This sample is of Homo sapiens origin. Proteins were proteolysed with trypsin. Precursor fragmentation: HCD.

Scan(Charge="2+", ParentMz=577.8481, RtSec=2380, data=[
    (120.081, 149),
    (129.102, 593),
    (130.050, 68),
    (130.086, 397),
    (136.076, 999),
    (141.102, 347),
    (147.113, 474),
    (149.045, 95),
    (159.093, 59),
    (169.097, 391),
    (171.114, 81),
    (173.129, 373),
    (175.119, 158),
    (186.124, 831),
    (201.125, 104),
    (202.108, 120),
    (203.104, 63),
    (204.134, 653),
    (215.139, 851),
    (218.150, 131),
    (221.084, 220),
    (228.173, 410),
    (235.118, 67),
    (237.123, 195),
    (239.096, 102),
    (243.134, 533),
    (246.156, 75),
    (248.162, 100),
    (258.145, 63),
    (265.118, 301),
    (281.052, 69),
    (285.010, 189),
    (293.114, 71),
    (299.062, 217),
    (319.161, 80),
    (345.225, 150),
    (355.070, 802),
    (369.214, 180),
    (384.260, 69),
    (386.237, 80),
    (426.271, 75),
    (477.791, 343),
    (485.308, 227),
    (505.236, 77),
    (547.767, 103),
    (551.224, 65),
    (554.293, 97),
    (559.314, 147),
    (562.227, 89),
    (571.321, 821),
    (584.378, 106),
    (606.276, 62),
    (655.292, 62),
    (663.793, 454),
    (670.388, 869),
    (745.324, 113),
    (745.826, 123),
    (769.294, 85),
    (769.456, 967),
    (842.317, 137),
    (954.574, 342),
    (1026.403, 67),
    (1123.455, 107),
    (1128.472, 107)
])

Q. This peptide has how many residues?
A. The peptide has 10 residues.

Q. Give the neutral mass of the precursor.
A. Using (m/z − 1.00728) × 2, the mass is 1153.682 Da.

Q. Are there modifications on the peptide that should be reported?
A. Yes. Present: carbamidomethylation on K3.

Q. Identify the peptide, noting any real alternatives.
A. {"SLK(+57.02)VVPEGIR": 0.90}

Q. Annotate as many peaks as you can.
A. {"a2": 173.129, "y1": 175.119, "b2": 201.125, "y3": 345.225, "b3-NH3": 369.214, "internal K(+57.02)VV": 384.260, "b3": 386.237, "y8++": 477.791, "b4": 485.308, "y5-NH3": 554.293, "y5": 571.321, "b5": 584.378, "y6": 670.388, "y7": 769.456, "y8": 954.574}

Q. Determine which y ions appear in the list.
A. y1, y3, y5, y6, y7 and y8.

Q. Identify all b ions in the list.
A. b2, b3, b4 and b5.